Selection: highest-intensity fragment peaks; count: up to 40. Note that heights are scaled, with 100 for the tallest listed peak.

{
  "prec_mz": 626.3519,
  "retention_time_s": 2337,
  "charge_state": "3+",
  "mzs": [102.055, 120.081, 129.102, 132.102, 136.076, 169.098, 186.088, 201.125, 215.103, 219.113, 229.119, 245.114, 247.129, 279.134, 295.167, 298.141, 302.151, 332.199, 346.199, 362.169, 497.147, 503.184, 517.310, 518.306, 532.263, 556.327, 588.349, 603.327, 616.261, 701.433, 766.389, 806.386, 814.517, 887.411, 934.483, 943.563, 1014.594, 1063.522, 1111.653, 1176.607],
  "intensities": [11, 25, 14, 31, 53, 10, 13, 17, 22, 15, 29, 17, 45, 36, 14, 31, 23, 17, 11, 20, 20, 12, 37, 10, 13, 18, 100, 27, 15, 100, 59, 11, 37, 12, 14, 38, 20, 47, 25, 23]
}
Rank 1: NKFGGVYPAEIIAQTLR
How sure: secure
Close rivals: n/a
Modifications: none | Molecular formula: C86H137N23O24 | Monoisotopic mass: 1876.0207 Da | Precursor error: +7.0 ppm | Bond coverage: 8 of 16 | Precursor neutral mass: 1876.034 Da | Order not shown by the fragments: N1-V6, Q14-R17
Fragment assignments: Imm-E (102.055), Imm-F (120.081), Imm-Y (136.076), int(PA) (169.098), int(PAE) (298.141), y4 (517.310), b10^2+ (532.263), y10^2+ (556.327), y5 (588.349), b6 (603.327), y6 (701.433), b7 (766.389), y7 (814.517), b9 (934.483), y8 (943.563), y9 (1014.594), b10 (1063.522), y10 (1111.653), b11 (1176.607)

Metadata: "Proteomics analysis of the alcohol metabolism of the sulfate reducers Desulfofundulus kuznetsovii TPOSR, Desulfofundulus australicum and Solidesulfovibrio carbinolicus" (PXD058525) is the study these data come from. Sample conditions: organism: Desulfofundulus kuznetsovii; strain: TPOSR; material: cells; genotype: wild type; treatment: electron donor: lactate (control); dose: 20 mM; time: mid-exponential phase; setting: 55 °C. Enzyme used for proteolysis: trypsin. Instrument used: Orbitrap Exploris 480. Fragmentation used: HCD.